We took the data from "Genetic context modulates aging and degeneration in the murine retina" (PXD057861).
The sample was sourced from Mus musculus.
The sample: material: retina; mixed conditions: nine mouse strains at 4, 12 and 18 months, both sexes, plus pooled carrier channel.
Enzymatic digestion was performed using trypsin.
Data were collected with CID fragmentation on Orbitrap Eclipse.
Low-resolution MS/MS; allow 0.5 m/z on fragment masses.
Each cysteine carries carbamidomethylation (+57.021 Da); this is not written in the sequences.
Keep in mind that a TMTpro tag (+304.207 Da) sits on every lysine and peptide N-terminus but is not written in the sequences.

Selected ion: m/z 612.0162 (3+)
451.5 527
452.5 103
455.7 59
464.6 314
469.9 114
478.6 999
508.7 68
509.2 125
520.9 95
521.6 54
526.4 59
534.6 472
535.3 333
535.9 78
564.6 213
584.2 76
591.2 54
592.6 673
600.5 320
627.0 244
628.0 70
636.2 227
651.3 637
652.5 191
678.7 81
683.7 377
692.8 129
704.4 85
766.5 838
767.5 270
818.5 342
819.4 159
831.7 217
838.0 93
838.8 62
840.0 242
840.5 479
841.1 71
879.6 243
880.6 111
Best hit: NDGLNHLDSLK
Probability correct: 99%
PTMs: only the fixed ones; Monoisotopic mass: 1833.0242 Da; Explained intensity: 60%; Backbone bonds with an ion: 8 of 10; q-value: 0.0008; Precursor neutral mass: 1833.027 Da; Cleavage: one end was not made by the enzyme
Interpreted peaks:
478.6,b6(2+)
766.5,y4
592.6,b8(2+)
651.3,y9(2+) or y3
451.5,y1
818.5,b5
767.5,y4 M+1
627.0,b9-18(2+)
879.6,y5
636.2,b9(2+)
564.6,y2
819.4,b5 M+1
692.8,b10(2+)
509.2,y6(2+)
880.6,y5 M+1
452.5,y1 M+1
704.4,b4
591.2,b3